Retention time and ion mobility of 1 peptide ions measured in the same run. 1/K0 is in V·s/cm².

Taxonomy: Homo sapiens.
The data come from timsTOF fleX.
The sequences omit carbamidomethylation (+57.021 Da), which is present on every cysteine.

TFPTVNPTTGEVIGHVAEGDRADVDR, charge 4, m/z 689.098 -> 1/K0 0.925, RT 36.5 min